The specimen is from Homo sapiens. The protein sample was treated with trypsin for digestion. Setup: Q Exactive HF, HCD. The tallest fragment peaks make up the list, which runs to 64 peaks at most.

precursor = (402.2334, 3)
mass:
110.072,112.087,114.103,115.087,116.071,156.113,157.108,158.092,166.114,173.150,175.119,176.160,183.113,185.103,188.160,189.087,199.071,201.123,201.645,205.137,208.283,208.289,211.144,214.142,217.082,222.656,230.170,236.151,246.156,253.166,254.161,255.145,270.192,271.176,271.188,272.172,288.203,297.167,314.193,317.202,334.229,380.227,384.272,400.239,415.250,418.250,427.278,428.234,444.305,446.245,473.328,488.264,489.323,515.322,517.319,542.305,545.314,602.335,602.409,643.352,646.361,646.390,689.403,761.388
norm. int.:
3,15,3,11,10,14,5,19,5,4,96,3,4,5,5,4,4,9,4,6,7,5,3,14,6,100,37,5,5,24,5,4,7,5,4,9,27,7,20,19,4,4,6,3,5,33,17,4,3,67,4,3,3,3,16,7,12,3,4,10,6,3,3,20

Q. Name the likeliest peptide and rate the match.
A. (tmt)-SEVTDLRR
Conf.: 0.99

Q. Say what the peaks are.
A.
175.119 → y1
166.114 → y2^2
444.305 → y3
222.656 → y3^2
380.227 → y6^2
317.202 → b1
446.245 → b2
545.314 → b3
646.361 → b4
761.388 → b5
157.108 → y1-H2O
158.092 → y1-NH3
314.193 → y2-NH3
427.278 → y3-NH3
214.142 → y3-NH3^2
542.305 → y4-NH3
643.352 → y5-NH3
428.234 → b2-H2O
418.250 → a2
517.319 → a3
183.113 → internal VT-H2O
189.087 → internal TD-CO
199.071 → internal TD-H2O
201.123 → internal VT
217.082 → internal TD
270.192 → internal LR
112.087 → immonium R-NH3
230.170 → whole tag

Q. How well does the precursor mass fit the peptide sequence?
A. Taking 402.2331 as the calculated m/z, the error equals +0.8 ppm.